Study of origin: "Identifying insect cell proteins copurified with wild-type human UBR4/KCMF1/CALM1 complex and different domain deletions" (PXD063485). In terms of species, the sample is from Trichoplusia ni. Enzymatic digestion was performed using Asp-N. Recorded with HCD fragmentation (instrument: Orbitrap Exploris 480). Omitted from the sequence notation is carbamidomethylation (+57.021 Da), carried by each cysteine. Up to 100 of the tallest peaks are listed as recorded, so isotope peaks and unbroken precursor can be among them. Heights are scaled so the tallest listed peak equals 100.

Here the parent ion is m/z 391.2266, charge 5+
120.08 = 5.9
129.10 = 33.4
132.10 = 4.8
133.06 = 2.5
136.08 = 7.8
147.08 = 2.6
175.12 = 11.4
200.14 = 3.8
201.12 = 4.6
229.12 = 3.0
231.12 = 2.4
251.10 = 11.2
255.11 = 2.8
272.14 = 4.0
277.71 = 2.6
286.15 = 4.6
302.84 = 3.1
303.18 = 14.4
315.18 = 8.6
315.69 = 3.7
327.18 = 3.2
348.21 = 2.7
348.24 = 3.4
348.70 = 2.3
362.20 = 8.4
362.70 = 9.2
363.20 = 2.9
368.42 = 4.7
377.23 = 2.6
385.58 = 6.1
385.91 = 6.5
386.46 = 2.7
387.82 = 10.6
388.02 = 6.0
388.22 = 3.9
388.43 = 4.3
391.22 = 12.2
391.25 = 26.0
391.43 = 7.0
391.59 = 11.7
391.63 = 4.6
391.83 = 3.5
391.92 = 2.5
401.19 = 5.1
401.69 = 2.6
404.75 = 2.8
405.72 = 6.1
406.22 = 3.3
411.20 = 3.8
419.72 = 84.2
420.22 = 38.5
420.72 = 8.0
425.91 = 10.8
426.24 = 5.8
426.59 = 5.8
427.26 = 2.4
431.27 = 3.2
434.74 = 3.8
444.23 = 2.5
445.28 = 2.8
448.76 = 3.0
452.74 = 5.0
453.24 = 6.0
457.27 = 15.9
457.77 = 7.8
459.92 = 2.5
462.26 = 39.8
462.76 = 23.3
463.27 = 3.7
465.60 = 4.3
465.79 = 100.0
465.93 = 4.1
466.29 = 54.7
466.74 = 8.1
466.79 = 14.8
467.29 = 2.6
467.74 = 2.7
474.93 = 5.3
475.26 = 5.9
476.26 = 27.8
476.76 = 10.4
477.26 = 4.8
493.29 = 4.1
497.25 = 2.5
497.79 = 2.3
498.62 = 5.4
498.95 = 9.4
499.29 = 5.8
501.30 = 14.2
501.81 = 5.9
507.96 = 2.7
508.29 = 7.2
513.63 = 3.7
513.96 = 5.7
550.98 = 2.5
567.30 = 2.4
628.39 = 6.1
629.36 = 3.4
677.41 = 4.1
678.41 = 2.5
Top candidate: DRPRQANLAPRFVKQR (very strong)
Theoretical neutral mass: 1951.0976 Da | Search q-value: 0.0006 | Cleavage: one end was not made by the enzyme
Peak assignments: imm F (120.08), y1 (175.12), b2-NH3 (255.11), b2 (272.14), y2-NH3 (286.15), y2 (303.18), b5 2+ (327.18), b6 2+ (362.70), b6 2+ isotope (363.20), precursor-NH3 5+ (387.82), precursor-NH3 5+ isotope (388.02), precursor-NH3 5+ 2nd isotope (388.22), precursor-NH3 5+ 3rd isotope (388.43), b7-NH3 2+ (411.20), b7 2+ (419.72), b7 2+ isotope (420.22), b11 3+ (425.91), b11 3+ isotope (426.24), y3 (431.27), y7-NH3 2+ (457.27), y7-NH3 2+ isotope (457.77), y7 2+ (465.79), y7 2+ isotope (466.29), y7 2+ 2nd isotope (466.79), y7 2+ 3rd isotope (467.29), b12 3+ (474.93), b12 3+ isotope (475.26), b8 2+ (476.26), b8 2+ isotope (476.76), b8 2+ 2nd isotope (477.26), y8 2+ (501.30), y8 2+ isotope (501.81), b13 3+ (507.96), int. PRQAN (567.30), int. PRFVK (628.39), y5 (677.41), y5 isotope (678.41)